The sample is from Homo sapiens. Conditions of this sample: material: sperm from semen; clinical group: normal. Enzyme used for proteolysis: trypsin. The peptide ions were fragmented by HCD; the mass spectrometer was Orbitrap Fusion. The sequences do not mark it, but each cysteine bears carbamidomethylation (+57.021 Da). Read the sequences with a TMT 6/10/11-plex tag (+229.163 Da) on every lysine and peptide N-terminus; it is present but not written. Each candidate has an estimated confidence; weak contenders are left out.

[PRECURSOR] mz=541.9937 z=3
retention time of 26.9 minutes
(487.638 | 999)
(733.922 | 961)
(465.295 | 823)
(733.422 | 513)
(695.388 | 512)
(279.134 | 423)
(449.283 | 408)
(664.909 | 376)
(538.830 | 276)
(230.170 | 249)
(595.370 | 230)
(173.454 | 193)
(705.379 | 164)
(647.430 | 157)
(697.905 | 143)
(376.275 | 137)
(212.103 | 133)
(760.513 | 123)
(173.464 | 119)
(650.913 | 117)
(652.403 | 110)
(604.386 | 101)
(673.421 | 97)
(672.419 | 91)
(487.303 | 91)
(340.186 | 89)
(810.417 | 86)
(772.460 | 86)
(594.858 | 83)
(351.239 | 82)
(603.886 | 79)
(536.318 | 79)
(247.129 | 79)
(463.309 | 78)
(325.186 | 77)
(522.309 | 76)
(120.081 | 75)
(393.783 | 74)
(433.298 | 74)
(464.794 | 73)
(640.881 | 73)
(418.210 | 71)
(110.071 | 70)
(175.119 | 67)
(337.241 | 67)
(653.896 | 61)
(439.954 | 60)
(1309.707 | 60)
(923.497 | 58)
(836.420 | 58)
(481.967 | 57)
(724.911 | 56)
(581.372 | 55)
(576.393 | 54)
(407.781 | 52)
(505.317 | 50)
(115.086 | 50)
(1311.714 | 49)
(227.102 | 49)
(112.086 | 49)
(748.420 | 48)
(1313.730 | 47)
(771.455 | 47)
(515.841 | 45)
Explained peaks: [(279.134, "y2 +PY"), (695.388, "y5 +FLR"), (810.417, "y6 +D"), (923.497, "y7 +L"), (640.881, "y8(2+) +K"), (351.239, "b2(2+) +NK"), (407.781, "b3(2+) +L"), (465.295, "b4(2+) +D"), (538.830, "b5(2+) +F"), (595.370, "b6(2+) +L"), (673.421, "b7(2+) +R"), (418.210, "y3-NH3"), (664.909, "b7-NH3(2+)"), (536.318, "precursor-NH3(3+)"), (112.086, "imm R-NH3"), (120.081, "imm F"), (230.170, "tag ion")]
Best candidate: NKLDFLRPY, probability 99%
Share of listed intensity explained: 36%
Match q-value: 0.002
Protein's organism: Homo sapiens
Specificity: one end was not made by the enzyme